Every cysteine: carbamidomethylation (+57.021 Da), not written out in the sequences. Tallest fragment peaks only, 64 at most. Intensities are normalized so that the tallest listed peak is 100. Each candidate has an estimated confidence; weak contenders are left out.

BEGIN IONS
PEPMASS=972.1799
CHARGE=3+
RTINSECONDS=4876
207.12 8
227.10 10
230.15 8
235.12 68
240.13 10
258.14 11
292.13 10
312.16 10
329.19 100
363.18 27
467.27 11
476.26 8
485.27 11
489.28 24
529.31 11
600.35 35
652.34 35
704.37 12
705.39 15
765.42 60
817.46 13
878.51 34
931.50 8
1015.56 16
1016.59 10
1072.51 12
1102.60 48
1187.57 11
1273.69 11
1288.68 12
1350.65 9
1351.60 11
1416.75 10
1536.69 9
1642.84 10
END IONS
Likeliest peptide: LLDPHQITKPEPEGAWSHLLYAVSGR
ID confidence: 0.90
Mods: none | Mass error: +1.4 ppm | Explained intensity: 46% | Backbone bonds with an ion: 11 of 25 | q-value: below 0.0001 | Measured neutral mass: 2913.518 Da | Order taken from the database: L1-Q6, T8-E11, P12-E13, G14-A15, A22-R26
Annotated peaks: [(489.28, "y5"), (652.34, "y6 +Y"), (765.42, "y7 +L"), (878.51, "y8 +L"), (1015.56, "y9 +H"), (1102.60, "y10 +S"), (1288.68, "y11 +W"), (1416.75, "y13 +GA"), (1642.84, "y15 +PE"), (704.37, "b6"), (817.46, "b7 +I"), (240.13, "AVS-H2O internal"), (258.14, "AVS internal"), (363.18, "PHQ internal")]

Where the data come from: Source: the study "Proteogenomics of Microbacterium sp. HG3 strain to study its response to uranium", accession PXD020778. The analysed material came from Microbacterium sp. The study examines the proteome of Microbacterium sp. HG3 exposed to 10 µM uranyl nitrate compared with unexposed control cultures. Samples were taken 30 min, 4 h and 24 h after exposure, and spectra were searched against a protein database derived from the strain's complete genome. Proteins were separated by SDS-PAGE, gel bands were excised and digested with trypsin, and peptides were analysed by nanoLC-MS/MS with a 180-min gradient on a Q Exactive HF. Experimental condition: strain: HG3. The proteins underwent trypsin digestion. The peptides were measured on Q Exactive HF.